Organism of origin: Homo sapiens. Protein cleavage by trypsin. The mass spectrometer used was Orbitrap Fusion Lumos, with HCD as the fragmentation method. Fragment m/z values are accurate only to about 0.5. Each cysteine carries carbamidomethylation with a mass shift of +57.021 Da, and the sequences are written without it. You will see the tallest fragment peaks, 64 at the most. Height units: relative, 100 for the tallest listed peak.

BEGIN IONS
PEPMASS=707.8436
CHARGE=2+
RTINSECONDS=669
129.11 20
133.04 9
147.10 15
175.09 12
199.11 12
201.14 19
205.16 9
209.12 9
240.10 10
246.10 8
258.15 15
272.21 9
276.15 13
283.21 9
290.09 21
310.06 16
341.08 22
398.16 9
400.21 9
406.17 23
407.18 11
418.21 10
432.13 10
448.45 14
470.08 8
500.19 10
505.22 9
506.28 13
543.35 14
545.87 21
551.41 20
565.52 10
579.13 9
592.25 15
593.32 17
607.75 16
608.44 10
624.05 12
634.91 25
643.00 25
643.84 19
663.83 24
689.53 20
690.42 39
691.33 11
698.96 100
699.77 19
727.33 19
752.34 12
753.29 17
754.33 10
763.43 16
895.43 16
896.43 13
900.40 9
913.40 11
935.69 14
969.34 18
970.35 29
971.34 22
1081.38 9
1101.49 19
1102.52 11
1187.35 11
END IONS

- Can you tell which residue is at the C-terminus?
  Lysine (K)

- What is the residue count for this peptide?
  Length: 12 residues.

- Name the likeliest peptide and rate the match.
  EAISNHKETEEK
P(correct): 99%

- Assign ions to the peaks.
  129.11 (y1-H2O), 147.10 (y1), 201.14 (b2), 258.15 (y2-H2O), 276.15 (y2), 506.28 (y4), 551.41 (y9^2), 698.96 (parent-H2O^2), 763.43 (y6), 900.40 (y7), 1101.49 (y9), 1102.52 (y9+i)

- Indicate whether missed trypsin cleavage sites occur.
  1, after K7.

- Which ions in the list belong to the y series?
  y1, y2, y4, y6, y7 and y9.